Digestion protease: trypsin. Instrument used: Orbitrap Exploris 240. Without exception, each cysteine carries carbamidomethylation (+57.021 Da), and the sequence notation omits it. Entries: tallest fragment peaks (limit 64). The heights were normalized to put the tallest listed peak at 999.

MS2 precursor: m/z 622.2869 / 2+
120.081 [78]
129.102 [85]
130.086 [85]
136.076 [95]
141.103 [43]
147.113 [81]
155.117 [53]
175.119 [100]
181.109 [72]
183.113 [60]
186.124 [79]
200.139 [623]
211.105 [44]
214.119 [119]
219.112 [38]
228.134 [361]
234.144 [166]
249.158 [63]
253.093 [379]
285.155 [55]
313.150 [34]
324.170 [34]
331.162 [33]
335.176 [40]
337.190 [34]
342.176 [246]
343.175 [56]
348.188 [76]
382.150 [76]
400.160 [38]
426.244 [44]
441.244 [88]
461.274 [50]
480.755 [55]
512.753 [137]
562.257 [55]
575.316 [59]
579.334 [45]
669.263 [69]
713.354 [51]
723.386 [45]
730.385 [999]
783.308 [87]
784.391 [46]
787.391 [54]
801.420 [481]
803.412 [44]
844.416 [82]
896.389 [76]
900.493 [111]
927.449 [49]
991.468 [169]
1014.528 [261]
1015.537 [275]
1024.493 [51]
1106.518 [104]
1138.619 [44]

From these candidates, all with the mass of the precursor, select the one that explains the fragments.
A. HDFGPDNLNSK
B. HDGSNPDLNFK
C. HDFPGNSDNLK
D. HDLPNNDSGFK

Candidate A. b and y ions with a match: 14 for A, 4 for B, 6 for C and 4 for D.

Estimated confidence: 0.99
Annotated peaks: 120.081 immonium F, 129.102 y1-H2O, 130.086 y1-NH3, 147.113 y1, 234.144 y2, 253.093 b2, 331.162 y3-NH3, 342.176 int. NLN, 348.188 y3, 382.150 b3-H2O, 400.160 b3, 461.274 y4, 575.316 y5, 669.263 b6, 783.308 b7, 787.391 y7, 844.416 y8, 896.389 b8, 991.468 y9, 1106.518 y10